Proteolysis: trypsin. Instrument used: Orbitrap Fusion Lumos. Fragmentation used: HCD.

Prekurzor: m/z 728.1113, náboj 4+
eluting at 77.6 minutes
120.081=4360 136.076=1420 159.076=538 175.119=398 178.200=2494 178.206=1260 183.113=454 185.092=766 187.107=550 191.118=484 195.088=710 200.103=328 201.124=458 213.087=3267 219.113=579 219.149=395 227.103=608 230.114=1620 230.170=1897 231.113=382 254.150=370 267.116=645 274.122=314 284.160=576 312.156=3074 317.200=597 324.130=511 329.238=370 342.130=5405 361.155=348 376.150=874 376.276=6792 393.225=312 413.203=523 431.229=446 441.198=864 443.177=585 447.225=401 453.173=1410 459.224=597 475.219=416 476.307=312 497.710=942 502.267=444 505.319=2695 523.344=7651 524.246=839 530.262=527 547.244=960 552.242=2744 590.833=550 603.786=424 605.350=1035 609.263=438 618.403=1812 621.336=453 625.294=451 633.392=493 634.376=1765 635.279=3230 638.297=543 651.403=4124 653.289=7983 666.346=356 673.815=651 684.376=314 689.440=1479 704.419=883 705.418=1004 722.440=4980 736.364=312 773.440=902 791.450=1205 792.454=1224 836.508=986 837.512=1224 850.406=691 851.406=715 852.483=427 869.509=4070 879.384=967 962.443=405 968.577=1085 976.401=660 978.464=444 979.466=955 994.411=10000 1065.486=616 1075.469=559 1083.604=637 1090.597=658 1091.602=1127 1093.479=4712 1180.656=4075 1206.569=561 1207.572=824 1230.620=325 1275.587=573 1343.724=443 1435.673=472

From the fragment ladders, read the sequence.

From precursor m/z 728.1113 and charge 4+, the neutral mass comes to 2908.416 Da.

y ladder, read from the C-terminal end, beginning with water plus a proton (19.018):
y1 376.276: +357.258 = K(+229.16)
y2 523.344: +147.068 = F
y3 651.403: +128.059 = Q
y4 722.440: +71.037 = A
y5 869.509: +147.069 = F
y6 968.577: +99.068 = V
y7 1083.604: +115.027 = D
y8 1180.656: +97.052 = P
y9 1343.724: +163.068 = Y
Last y ion to whole peptide (MH+): 1565.70 = a gap, left open

b series | from N-terminus | start H+ (1.007):
b2 195.088: +194.081 = maybe G + H; order not shown
b3 324.130: +129.042 = E
b4 453.173: +129.043 = E
b5 552.242: +99.069 = V
b6 653.289: +101.047 = T
b8 879.384: +226.095 = maybe E + P; order not shown
b9 994.411: +115.027 = D
b10 1093.479: +99.068 = V
b11 1206.569: +113.090 = L/I
b(n) 1435.673: +229.104 = maybe Q + T; order not shown

Across the two ladders, b 1435.673 to the complement of y 1343.724: 131.03 = M

These steps get as far as <gap 194.081>EEVT<gap 226.095>DVL<gap 229.104>MYPDVFAQFK(+229.16), leaving the gaps open. I and L are not distinguished.

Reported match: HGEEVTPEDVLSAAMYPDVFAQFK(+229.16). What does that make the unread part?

The gap of 194.081 is HG, calculated 194.080.
The gap of 226.095 is PE, calculated 226.095.
The gap of 229.104 is SAA, calculated 229.106.
The peptide's calculated mass is 2908.416 Da.

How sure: confident, 99%
Peak labels: 120.081 imm F, 136.076 imm Y, 159.076 int SA, 183.113 int VT-H2O, 185.092 int PD-CO, 191.118 int FA-CO, 195.088 b2, 200.103 int AQ, 201.124 int VT, 213.087 int PD, 219.113 int FA, 227.103 int PE, 230.114 int SAA, 230.170 tag ion, 274.122 int AAM, 312.156 int PDV, 324.130 b3, 342.130 int PED, 361.155 int SAAM, 376.150 int YPD, 376.276 y1, 441.198 int PEDV, 443.177 int TPED, 453.173 b4, 459.224 int PDVF, 475.219 int YPDV, 497.710 b9^2, 523.344 y2, 524.246 a5, 530.262 int PDVFA, 547.244 b10^2, 552.242 b5, 590.833 y8^2, 603.786 b11^2, 625.294 a6, 633.392 y3-H2O, 634.376 y3-NH3, 635.279 b6-H2O, 638.297 b12-H2O^2, 651.403 y3, 653.289 b6, 673.815 b13-H2O^2, 705.418 y4-NH3, 722.440 y4, 852.483 y5-NH3, 869.509 y5, 879.384 b8, 968.577 y6, 976.401 b9-H2O, 994.411 b9, 1065.486 a10, 1075.469 b10-H2O, 1083.604 y7, 1093.479 b10, 1180.656 y8, 1206.569 b11, 1207.572 b11 M+1, 1275.587 b12-H2O, 1343.724 y9, 1435.673 b14